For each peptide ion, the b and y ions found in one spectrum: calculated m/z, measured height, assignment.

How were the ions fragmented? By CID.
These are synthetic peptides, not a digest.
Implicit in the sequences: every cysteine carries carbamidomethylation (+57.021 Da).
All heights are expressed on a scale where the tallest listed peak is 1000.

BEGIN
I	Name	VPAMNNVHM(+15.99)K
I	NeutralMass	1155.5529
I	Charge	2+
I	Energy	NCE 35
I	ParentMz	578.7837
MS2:
197.128 | 30 <b2>;
268.166 | 20 <b3>;
294.148 | 80 <y2>;
399.206 | 20 <b4>;
431.207 | 90 <y3>;
432.213 | 40 <b8++>;
445.205 | 20 <y7++>;
480.723 | 80 <y8++>;
505.731 | 100 <b9++>;
513.249 | 20 <b5>;
529.250 | 1000 <y9++>;
530.276 | 80 <y4>;
627.292 | 20 <b6>;
644.318 | 30 <y5>;
726.360 | 50 <b7>;
758.361 | 110 <y6>;
863.419 | 120 <b8>;
889.402 | 80 <y7>;
960.439 | 160 <y8>;
1010.455 | 30 <b9>;
1057.492 | 20 <y9>
END

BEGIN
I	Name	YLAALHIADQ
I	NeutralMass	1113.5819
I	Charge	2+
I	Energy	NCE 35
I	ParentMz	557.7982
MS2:
262.103 | 140 <y2>;
277.155 | 310 <b2>;
333.140 | 100 <y3>;
348.192 | 130 <b3>;
384.206 | 30 <y7++>;
391.732 | 10 <b7++>;
419.229 | 100 <b4>;
427.250 | 40 <b8++>;
446.225 | 70 <y4>;
476.267 | 80 <y9++>;
484.764 | 90 <b9++>;
532.313 | 120 <b5>;
583.283 | 140 <y5>;
669.372 | 100 <b6>;
696.367 | 180 <y6>;
767.405 | 230 <y7>;
782.456 | 130 <b7>;
838.442 | 1000 <y8>;
853.493 | 340 <b8>;
951.526 | 50 <y9>;
968.520 | 360 <b9>
END

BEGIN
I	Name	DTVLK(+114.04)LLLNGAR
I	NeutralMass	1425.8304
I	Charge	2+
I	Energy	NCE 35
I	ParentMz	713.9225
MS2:
217.082 | 20 <b2>;
246.156 | 70 <y2>;
303.178 | 390 <y3>;
316.150 | 160 <b3>;
322.198 | 10 <y6++>;
378.740 | 30 <y7++>;
417.220 | 970 <y4>;
429.234 | 200 <b4>;
499.809 | 170 <y8++>;
530.305 | 1000 <y5>;
556.351 | 430 <y9++>;
591.348 | 90 <b10++>;
605.885 | 350 <y10++>;
626.867 | 90 <b11++>;
643.389 | 700 <y6>;
656.409 | 630 <y11++>;
671.372 | 470 <b5>;
756.473 | 980 <y7>;
784.456 | 270 <b6>;
897.540 | 530 <b7>;
998.611 | 390 <y8>;
1010.624 | 600 <b8>;
1111.695 | 150 <y9>;
1124.667 | 210 <b9>;
1181.689 | 50 <b10>;
1252.726 | 140 <b11>
END

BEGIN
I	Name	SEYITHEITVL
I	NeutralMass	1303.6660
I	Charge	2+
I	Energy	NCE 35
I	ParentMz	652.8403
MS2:
217.082 | 28 <b2>;
231.170 | 139 <y2>;
332.218 | 194 <y3>;
380.145 | 83 <b3>;
487.235 | 56 <b8++>;
493.229 | 56 <b4>;
537.759 | 250 <b9++>;
544.803 | 83 <y9++>;
574.345 | 111 <y5>;
587.293 | 1000 <b10++>;
594.277 | 28 <b5>;
609.324 | 139 <y10++>;
711.404 | 28 <y6>;
731.336 | 28 <b6>;
812.451 | 83 <y7>;
860.378 | 28 <b7>;
973.463 | 917 <b8>;
1074.510 | 556 <b9>;
1088.599 | 56 <y9>;
1173.579 | 167 <b10>
END

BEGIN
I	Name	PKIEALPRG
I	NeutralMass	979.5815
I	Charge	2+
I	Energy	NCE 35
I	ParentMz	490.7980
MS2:
221.642 | 20 <y4++>;
226.155 | 400 <b2>;
270.163 | 50 <b5++>;
321.682 | 40 <y6++>;
329.193 | 160 <y3>;
339.239 | 290 <b3>;
378.224 | 20 <y7++>;
442.277 | 360 <y4>;
453.282 | 80 <b8++>;
468.282 | 190 <b4>;
513.314 | 330 <y5>;
539.319 | 70 <b5>;
642.357 | 580 <y6>;
652.403 | 110 <b6>;
755.441 | 1000 <y7>;
883.536 | 20 <y8>
END

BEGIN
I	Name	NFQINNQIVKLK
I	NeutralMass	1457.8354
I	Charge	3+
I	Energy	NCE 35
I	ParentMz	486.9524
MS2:
147.113 | 111 <y1>;
244.184 | 83 <y4++>;
260.197 | 583 <y2>;
262.119 | 194 <b2>;
300.726 | 222 <y5++>;
364.755 | 1000 <y6++>;
388.292 | 56 <y3>;
390.177 | 305 <b3>;
421.777 | 611 <y7++>;
478.798 | 527 <y8++>;
503.261 | 1000 <b4>;
535.340 | 361 <y9++>;
599.369 | 250 <y10++>;
600.444 | 500 <y5>;
617.304 | 611 <b5>;
656.872 | 361 <b11++>;
672.904 | 722 <y11++>;
728.503 | 778 <y6>;
731.347 | 56 <b6>;
842.546 | 250 <y7>;
859.406 | 361 <b7>
END

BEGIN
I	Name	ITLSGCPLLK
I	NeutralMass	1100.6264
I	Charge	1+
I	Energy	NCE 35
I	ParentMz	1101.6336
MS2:
373.281 | 50 <y3>;
415.255 | 20 <b4>;
470.334 | 1000 <y4>;
630.364 | 140 <y5>;
632.307 | 70 <b6>;
687.386 | 240 <y6>;
729.360 | 60 <b7>;
774.418 | 350 <y7>;
842.444 | 280 <b8>;
887.502 | 330 <y8>;
955.528 | 270 <b9>;
988.550 | 130 <y9>
END

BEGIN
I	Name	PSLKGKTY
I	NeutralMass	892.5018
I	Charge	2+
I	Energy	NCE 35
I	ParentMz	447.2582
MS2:
182.081 | 850 <y1>;
185.092 | 240 <b2>;
242.150 | 150 <b5++>;
283.129 | 520 <y2>;
298.176 | 150 <b3>;
298.674 | 60 <y5++>;
306.197 | 220 <b6++>;
355.216 | 110 <y6++>;
356.721 | 960 <b7++>;
398.732 | 500 <y7++>;
411.224 | 90 <y3>;
426.271 | 370 <b4>;
468.245 | 400 <y4>;
483.293 | 70 <b5>;
596.340 | 480 <y5>;
611.388 | 1000 <b6>;
709.424 | 570 <y6>;
712.435 | 240 <b7>;
796.456 | 470 <y7>
END